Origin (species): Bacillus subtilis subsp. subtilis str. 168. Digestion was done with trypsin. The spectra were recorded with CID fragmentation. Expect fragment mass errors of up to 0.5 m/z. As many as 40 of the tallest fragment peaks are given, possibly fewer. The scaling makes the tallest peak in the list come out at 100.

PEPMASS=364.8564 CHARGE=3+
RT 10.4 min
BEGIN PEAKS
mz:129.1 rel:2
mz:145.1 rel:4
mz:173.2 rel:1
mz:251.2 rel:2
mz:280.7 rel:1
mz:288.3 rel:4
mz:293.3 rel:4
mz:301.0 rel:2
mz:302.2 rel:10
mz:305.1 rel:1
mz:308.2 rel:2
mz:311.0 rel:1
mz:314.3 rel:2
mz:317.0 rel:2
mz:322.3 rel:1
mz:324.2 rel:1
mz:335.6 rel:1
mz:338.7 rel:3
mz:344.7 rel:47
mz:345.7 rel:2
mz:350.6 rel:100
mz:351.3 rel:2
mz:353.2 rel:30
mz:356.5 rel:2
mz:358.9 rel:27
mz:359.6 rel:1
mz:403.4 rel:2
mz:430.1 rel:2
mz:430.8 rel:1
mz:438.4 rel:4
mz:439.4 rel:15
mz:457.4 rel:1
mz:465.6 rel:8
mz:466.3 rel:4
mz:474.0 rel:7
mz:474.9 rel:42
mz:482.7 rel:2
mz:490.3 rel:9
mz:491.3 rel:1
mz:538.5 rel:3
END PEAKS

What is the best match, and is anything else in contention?
[Carbamyl]-TAHLHSANAK
Assignment confidence: 85%
Competing matches: none of these, 15%

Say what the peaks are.
y5+ at 490.3; y8++ at 439.4; y9++ at 474.9; b1+ at 145.1; b3+ at 353.2; b5++ at 302.2; b9++ at 474.0; prec-H2O+++ at 358.9; y5+ iso1 at 491.3

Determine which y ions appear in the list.
y5, y8 and y9.

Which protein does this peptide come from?
Thioredoxin-like protein YdbP (ydbP, P96611), residues 83 to 92.

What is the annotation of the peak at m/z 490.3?
m/z 490.3 is assigned as y5+, that is, the last 5 residues (SANAK), charge 1+.